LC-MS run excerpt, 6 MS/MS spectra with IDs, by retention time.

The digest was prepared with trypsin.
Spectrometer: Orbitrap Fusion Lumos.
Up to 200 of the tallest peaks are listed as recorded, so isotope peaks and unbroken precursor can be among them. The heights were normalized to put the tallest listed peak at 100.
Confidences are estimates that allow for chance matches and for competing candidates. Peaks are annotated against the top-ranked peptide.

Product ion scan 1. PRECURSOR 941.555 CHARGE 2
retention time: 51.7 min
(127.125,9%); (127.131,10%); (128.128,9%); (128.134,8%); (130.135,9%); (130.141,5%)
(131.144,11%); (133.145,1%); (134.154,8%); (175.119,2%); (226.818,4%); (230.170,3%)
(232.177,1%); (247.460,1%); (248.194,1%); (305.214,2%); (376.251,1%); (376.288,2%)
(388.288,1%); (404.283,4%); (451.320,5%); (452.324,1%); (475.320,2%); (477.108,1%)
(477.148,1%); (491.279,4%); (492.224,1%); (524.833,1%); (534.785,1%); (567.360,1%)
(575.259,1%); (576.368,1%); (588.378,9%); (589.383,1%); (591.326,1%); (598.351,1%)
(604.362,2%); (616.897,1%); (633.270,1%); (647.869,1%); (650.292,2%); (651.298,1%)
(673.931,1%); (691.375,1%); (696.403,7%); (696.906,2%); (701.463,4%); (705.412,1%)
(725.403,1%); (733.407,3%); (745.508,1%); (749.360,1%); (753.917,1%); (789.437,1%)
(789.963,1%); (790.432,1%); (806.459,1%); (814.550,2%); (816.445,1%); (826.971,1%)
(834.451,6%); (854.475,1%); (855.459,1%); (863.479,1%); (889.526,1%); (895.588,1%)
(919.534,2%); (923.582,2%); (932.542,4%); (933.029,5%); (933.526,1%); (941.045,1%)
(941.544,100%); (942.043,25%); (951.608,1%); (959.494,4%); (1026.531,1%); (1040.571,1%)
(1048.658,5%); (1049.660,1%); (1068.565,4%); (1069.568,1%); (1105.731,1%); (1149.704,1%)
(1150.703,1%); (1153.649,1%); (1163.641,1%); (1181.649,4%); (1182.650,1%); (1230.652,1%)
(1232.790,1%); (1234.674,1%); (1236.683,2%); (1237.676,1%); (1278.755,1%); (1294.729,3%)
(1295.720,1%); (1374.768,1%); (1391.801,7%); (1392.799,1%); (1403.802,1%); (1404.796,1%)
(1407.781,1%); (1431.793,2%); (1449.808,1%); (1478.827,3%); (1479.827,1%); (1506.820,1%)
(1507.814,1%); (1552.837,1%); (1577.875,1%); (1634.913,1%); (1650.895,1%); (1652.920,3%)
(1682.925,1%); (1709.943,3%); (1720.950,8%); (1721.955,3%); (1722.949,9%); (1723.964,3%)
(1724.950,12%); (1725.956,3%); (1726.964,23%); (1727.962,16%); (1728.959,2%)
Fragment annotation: 451.320 y1 +K(+304.21), 588.378 y2 +H, 701.463 y3 +I, 814.550 y4 +L, 951.608 y5 +H, 1048.658 y6 +P, 524.833 y6(2+), 1149.704 y7 +T, 1278.755 y8 +E, 1407.781 y9 +E, 1478.827 y10 +A, 404.283 b1 +(+304.21)-V, 475.320 b2 +A, 604.362 b3 +E, 733.407 b4 +E, 834.451 b5 +T, 1068.565 b7 +PH, 534.785 b7(2+), 1181.649 b8 +L, 591.326 b8(2+), 1294.729 b9 +I, 647.869 b9(2+), 1431.793 b10 +H, 816.445 b5-H2O, 1163.641 b8-H2O, 376.288 a1, 576.368 a3, 705.412 a4, 806.459 a5, 1040.571 a7, 1153.649 a8, 1403.802 a10, 932.542 prec-H2O(2+), 305.214 cleaved tag, 127.125 reporter, 127.131 reporter, 128.128 reporter, 128.134 reporter, 130.135 reporter, 130.141 reporter, 131.144 reporter, 133.145 reporter, 134.154 reporter, 452.324 y1 isotope, 589.383 y2 isotope, 1049.660 y6 isotope, 1069.568 b7 isotope, 1150.703 y7 isotope, 1182.650 b8 isotope, 1404.796 a10 isotope, 1479.827 y10 isotope
Putative peptide: (+304.21)-VAEETPHLIHK(+304.21)
Confidence in the match: confident, 99%
Elemental formula: C73[13C]14H142N18[15N]4O23 | Calculated mass: 1881.0969 Da | Intensity explained: 35%
Looks chimeric with: (+304.21)-ADK(+304.21)PLVGTGMER/2 at m/z 941.53, with 175.119 y1, 491.279 b2, 492.224 y4, 650.292 y6, 749.360 y7, 923.582 b3, 959.494 y9, 1232.790 b6, 1391.801 y10, 1506.820 y11

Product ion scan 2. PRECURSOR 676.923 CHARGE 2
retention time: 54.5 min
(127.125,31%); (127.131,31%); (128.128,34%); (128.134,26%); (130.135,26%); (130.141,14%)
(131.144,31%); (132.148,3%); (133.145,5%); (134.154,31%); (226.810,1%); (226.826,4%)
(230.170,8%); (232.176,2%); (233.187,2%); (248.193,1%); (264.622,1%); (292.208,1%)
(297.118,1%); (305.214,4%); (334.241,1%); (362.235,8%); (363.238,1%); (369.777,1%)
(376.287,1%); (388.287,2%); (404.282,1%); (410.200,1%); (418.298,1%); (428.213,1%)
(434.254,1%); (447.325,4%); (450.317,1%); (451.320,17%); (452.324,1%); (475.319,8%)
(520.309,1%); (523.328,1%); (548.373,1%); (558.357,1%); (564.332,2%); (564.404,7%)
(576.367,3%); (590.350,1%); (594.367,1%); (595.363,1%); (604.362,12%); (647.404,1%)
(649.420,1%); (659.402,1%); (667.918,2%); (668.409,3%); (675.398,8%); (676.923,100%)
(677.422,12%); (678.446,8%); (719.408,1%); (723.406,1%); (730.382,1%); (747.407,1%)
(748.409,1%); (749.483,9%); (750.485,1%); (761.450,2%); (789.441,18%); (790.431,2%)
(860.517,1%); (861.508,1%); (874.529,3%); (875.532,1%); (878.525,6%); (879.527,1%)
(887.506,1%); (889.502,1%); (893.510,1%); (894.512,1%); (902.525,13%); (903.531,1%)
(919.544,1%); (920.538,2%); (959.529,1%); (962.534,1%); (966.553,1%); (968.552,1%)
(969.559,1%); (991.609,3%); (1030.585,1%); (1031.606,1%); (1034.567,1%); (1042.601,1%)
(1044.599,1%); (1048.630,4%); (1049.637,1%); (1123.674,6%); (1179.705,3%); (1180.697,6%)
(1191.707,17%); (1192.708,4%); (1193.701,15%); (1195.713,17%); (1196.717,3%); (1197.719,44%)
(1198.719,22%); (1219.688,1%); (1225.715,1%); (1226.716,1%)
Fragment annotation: 451.320 y1 +K(+304.21), 564.404 y2 +I, 749.483 y4 +AN, 878.525 y5 +E, 991.609 y6 +I, 362.235 b1 +(+304.21)-G, 475.319 b2 +I, 604.362 b3 +E, 789.441 b5 +AN, 902.525 b6 +I, 860.517 y5-H2O, 334.241 a1, 447.325 a2, 576.367 a3, 761.450 a5, 874.529 a6, 667.918 prec-H2O(2+), 668.409 prec-NH3(2+), 676.923 prec(2+), 428.213 int(IEAN), 305.214 cleaved tag, 127.125 reporter, 127.131 reporter, 128.128 reporter, 128.134 reporter, 130.135 reporter, 130.141 reporter, 131.144 reporter, 132.148 reporter, 133.145 reporter, 134.154 reporter, 363.238 b1 isotope, 452.324 y1 isotope, 677.422 prec(2+) isotope, 750.485 y4 isotope, 875.532 a6 isotope, 879.527 y5 isotope, 903.531 b6 isotope
Putative peptide: (+304.21)-GIEANIK(+304.21)
Confidence in the match: probable, 95%
Elemental formula: C48[13C]14H107N11[15N]4O17 | Calculated mass: 1351.8320 Da | Intensity explained: 69%

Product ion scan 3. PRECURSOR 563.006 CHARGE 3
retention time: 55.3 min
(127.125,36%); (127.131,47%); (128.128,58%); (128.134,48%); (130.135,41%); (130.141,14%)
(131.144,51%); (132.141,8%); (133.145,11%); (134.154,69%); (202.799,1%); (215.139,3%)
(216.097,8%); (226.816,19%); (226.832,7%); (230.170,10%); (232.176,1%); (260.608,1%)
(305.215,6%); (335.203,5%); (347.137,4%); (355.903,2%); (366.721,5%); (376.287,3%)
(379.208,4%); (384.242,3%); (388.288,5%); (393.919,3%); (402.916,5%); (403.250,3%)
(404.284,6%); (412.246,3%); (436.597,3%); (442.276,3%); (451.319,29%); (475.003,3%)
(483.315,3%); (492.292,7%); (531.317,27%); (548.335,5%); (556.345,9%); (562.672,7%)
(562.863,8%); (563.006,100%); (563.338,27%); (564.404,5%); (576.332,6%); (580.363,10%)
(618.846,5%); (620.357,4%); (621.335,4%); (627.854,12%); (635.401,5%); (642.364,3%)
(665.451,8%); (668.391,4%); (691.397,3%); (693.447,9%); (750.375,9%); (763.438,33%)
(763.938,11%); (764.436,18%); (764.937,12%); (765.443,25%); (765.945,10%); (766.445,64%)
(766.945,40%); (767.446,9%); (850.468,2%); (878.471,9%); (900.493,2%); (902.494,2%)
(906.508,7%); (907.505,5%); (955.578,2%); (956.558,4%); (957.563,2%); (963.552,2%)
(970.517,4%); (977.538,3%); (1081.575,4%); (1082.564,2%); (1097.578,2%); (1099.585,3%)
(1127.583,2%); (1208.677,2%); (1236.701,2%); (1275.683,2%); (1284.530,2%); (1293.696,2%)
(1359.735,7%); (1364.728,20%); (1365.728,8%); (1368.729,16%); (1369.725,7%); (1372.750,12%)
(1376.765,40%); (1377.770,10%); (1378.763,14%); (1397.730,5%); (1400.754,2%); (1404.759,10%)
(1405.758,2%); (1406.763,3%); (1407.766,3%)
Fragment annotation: 451.319 y1 +K(+304.21), 580.363 y2 +E, 693.447 y3 +L, 955.578 y5 +YV, 556.345 y6(2+) +R, 642.364 y8(2+) +GD, 404.284 b1 +(+304.21)-V, 576.332 b3 +GD, 366.721 b4(2+) +R, 1236.701 b8, 618.846 b8(2+), 878.471 b5-NH3, 977.538 b6-NH3, 376.287 a1, 548.335 a3, 563.006 prec(3+), 305.215 cleaved tag, 127.125 reporter, 127.131 reporter, 128.128 reporter, 128.134 reporter, 130.135 reporter, 130.141 reporter, 131.144 reporter, 132.141 reporter, 133.145 reporter, 134.154 reporter, 563.338 prec(3+) isotope
Putative peptide: (+304.21)-VGDRYVLEK(+304.21)
Confidence in the match: confident, 99%
Elemental formula: C64[13C]14H129N15[15N]4O21 | Calculated mass: 1685.9962 Da | Intensity explained: 50%

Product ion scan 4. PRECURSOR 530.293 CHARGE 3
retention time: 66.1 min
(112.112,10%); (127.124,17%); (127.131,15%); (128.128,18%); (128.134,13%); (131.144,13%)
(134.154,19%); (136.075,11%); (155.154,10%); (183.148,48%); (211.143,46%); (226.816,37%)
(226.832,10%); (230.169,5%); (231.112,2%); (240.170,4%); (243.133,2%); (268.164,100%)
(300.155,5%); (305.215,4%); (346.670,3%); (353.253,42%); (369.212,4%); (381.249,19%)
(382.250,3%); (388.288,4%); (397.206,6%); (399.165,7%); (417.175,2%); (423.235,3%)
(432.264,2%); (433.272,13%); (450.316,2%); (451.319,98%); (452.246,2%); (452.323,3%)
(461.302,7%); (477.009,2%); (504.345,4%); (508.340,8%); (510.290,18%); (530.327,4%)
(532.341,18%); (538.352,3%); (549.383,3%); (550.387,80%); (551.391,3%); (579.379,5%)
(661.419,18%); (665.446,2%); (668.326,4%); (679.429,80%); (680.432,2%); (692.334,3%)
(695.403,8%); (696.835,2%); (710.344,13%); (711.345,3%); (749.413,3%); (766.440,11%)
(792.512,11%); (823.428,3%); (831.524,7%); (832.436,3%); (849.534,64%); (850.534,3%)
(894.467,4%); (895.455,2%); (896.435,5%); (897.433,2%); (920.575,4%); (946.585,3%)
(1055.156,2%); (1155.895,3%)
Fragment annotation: 423.235 y3 +TFR, 710.344 y6 +GTE, 823.428 y7 +L, 894.467 y8 +A, 433.272 b1 +(+304.21)-Q, 532.341 b2 +V, 695.403 b3 +Y, 766.440 b4 +A, 692.334 y6-H2O, 346.670 y6-H2O(2+), 749.413 b4-NH3, 504.345 a2, 136.075 imm. Y, 305.215 cleaved tag, 127.124 reporter, 127.131 reporter, 128.128 reporter, 128.134 reporter, 131.144 reporter, 134.154 reporter, 711.345 y6 isotope
Putative peptide: (+304.21)-QVYALGTETFR
Confidence in the match: probable, 90%
Elemental formula: C66[13C]7H114N16[15N]2O21 | Calculated mass: 1587.8581 Da | Intensity explained: 19%

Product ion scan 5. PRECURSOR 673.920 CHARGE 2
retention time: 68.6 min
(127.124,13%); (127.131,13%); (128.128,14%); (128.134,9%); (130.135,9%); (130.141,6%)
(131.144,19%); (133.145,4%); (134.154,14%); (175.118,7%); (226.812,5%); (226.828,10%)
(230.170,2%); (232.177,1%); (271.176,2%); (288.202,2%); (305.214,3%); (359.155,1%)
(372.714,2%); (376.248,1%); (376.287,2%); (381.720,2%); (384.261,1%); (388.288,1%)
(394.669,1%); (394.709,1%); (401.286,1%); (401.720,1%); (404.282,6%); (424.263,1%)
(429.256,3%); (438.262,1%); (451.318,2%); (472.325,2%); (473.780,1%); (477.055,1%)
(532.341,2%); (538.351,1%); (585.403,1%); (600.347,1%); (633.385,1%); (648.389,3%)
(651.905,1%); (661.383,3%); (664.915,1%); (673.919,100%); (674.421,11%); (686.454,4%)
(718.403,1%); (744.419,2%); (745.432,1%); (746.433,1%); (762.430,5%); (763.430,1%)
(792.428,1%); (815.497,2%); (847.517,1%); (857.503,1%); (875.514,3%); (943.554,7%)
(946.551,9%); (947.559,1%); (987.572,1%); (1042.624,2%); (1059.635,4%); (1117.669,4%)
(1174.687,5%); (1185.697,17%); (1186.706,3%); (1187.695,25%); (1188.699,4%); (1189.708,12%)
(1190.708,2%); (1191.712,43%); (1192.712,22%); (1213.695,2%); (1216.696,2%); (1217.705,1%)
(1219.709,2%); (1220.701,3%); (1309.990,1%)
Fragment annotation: 175.118 y1 +R, 288.202 y2 +I, 401.286 y3 +I, 472.325 y4 +A, 585.403 y5 +I, 686.454 y6 +T, 815.497 y7 +E, 943.554 y8 +Q, 404.282 b1 +(+304.21)-V, 532.341 b2 +Q, 661.383 b3 +E, 762.430 b4 +T, 875.514 b5 +I, 946.551 b6 +A, 1059.635 b7 +I, 271.176 y2-NH3, 384.261 y3-NH3, 744.419 b4-H2O, 857.503 b5-H2O, 376.287 a1, 633.385 a3, 847.517 a5, 664.915 prec-H2O(2+), 673.919 prec(2+), 359.155 int(QET), 305.214 cleaved tag, 127.124 reporter, 127.131 reporter, 128.128 reporter, 128.134 reporter, 130.135 reporter, 130.141 reporter, 131.144 reporter, 133.145 reporter, 134.154 reporter, 674.421 prec(2+) isotope, 763.430 b4 isotope, 947.559 b6 isotope
Putative peptide: (+304.21)-VQETIAIIR
Confidence in the match: confident, 99%
Elemental formula: C54[13C]7H108N14[15N]2O17 | Calculated mass: 1345.8254 Da | Intensity explained: 60%

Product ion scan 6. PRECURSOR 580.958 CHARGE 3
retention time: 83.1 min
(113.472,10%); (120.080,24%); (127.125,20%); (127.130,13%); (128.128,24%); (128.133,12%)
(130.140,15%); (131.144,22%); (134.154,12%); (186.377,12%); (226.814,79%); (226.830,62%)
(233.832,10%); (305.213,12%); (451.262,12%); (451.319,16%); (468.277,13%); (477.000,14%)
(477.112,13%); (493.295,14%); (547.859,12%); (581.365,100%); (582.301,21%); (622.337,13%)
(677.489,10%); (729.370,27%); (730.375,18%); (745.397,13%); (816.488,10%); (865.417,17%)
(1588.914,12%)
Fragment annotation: 451.262 y3 +YLR, 729.370 y5 +FM, 493.295 b2 +(+304.21)-ST, 622.337 b3 +E, 865.417 b5 +DQ, 120.080 imm. F, 305.213 cleaved tag, 127.125 reporter, 127.130 reporter, 128.128 reporter, 128.133 reporter, 130.140 reporter, 131.144 reporter, 134.154 reporter, 730.375 y5 isotope
Putative peptide: (+304.21)-STEDQFFMYLR
Confidence in the match: confident, 99%
Elemental formula: C73[13C]7H118N16[15N]2O23S | Calculated mass: 1739.8513 Da | Intensity explained: 38%